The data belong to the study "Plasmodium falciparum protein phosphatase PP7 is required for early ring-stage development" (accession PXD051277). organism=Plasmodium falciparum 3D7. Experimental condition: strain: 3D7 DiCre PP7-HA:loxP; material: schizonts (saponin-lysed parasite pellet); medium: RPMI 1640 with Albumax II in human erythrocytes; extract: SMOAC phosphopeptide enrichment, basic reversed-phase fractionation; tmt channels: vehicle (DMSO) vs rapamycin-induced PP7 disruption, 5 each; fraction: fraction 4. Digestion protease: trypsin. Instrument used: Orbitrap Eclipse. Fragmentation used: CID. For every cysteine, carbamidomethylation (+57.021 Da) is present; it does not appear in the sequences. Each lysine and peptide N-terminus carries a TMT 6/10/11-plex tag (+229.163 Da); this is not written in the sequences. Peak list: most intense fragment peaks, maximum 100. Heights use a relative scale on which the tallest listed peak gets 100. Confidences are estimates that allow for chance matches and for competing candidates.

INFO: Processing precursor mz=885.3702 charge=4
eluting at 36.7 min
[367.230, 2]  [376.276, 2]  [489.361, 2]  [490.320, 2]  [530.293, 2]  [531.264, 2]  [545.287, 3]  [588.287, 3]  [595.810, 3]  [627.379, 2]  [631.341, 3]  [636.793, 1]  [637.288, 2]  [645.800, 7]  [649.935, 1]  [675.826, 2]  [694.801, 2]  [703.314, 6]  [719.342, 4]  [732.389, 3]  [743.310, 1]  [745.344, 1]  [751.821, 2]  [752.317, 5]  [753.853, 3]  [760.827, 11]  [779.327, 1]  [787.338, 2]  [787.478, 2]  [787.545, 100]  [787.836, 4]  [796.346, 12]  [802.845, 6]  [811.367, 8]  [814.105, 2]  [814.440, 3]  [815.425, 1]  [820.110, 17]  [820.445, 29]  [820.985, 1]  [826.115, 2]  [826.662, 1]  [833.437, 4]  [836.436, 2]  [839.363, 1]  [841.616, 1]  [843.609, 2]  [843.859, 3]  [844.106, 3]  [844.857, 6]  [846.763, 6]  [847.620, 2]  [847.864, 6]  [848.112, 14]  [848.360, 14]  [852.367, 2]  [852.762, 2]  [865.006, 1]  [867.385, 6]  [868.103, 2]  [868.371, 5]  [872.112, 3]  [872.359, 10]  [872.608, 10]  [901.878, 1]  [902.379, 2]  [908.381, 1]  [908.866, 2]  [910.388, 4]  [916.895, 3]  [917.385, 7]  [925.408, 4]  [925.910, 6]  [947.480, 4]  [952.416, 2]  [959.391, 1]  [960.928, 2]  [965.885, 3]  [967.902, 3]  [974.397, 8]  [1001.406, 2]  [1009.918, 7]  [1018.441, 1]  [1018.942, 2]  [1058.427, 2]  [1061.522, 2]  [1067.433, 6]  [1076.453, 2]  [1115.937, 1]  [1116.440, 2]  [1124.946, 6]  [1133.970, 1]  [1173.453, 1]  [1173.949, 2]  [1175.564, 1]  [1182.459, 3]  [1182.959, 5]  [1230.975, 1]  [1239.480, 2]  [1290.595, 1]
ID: HYTTTNNNDDDANNDS(ph)SCTSNNFHNK
Reliability: 0.80
Also possible: HYTTTNNNDDDANNDSS(ph)CTSNNFHNK 0.15
Protein match: Pre-mRNA-processing factor 6, putative (PF3D7_1110200, Q8IIR0); Location: 885-910; Observed mass: 3537.452 Da
Fragment annotation (first sequence):
367.230  b1
376.276  y1
490.320  y2
530.293  b2
531.264  b7^2+
545.287  y7^2+
588.287  b8^2+
595.810  y8^2+
627.379  y3
631.341  b3
636.793  b9-H2O^2+
637.288  b9-NH3^2+
645.800  b9^2+
649.935  y14^3+
675.826  y9^2+
694.801  b10-NH3^2+
703.314  b10^2+
719.342  y10^2+
732.389  b4
751.821  b11-H2O^2+
752.317  b11-NH3^2+
753.853  y11-H3PO4^2+
760.827  b11^2+
787.338  b12-H2O^2+
787.836  b12-NH3^2+
796.346  b12^2+
802.845  y11^2+
811.367  y12-H3PO4^2+
815.425  b5-H2O
826.662  y19^3+
833.437  b5
844.857  b13-NH3^2+
901.878  b14-NH3^2+
902.379  b14-NH3^2+ isotope
908.866  y13-NH3^2+
910.388  b14^2+
917.385  y13^2+
925.408  y14-H3PO4^2+
925.910  y14-H3PO4^2+ isotope
947.480  b6
959.391  b15-NH3^2+
960.928  y15-H3PO4^2+
965.885  y14-NH3^2+
967.902  b15^2+
974.397  y14^2+
1001.406  y15-NH3^2+
1009.918  y15^2+
1018.441  y16-H3PO4^2+
1018.942  y16-H3PO4^2+ isotope
1058.427  y16-H2O^2+
1061.522  b7
1067.433  y16^2+
1115.937  y17-H2O^2+
1116.440  y17-NH3^2+
1124.946  y17^2+
1173.453  y18-H2O^2+
1173.949  y18-NH3^2+
1175.564  b8
1182.459  y18^2+
1182.959  y18^2+ isotope
1230.975  y19-NH3^2+
1239.480  y19^2+
1290.595  b9